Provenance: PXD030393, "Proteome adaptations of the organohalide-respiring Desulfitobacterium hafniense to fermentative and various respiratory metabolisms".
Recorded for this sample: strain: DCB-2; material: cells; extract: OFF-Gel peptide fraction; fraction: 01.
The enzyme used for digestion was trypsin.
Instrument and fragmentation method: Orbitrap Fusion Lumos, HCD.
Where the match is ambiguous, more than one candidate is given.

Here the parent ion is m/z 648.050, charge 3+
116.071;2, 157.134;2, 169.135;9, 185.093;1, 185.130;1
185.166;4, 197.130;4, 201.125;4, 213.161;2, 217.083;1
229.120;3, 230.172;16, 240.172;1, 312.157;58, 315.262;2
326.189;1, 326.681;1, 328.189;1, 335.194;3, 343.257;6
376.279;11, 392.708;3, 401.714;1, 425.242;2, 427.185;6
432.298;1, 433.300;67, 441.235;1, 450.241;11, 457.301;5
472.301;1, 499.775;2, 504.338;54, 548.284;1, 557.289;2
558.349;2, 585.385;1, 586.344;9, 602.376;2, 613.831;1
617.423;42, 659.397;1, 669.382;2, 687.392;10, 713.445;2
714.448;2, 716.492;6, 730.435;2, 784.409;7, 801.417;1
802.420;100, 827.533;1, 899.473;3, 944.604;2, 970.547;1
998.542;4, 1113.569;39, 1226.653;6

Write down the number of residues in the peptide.
It contains 14 residues.

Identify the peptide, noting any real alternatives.
(+229.16)-INETDPVDLVLAGK(+229.16)
P(correct): 99%

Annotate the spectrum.
b5 at 802.420; y2 at 433.300; internal DPV at 312.157; y3 at 504.338; y4 at 617.423; b8 at 1113.569; whole tag at 230.172; y1 at 376.279; b4 at 687.392; b3 at 586.344; internal PV-CO at 169.135; b5-H2O at 784.409; y5 at 716.492; internal DPVD at 427.185; b1 at 343.257; b9 at 1226.653; b2 at 457.301; internal PV at 197.130; internal DL-CO at 201.125; internal LV-CO at 185.166; b7 at 998.542; internal DL at 229.120; b6 at 899.473; a1 at 315.262; b4-H2O at 669.382; internal LV at 213.161; a3 at 558.349; internal PVDL at 425.242; y7 at 944.604; internal LA-CO at 157.134; a4 at 659.397; internal VDL at 328.189; a7 at 970.547; internal TD at 217.083; internal LA at 185.130

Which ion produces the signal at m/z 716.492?
The peak at m/z 716.492 is the ion y5, which here means the last 5 residues (VLAGK), charge 1+.

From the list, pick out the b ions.
b1, b2, b3, b4, b5, b6, b7, b8 and b9.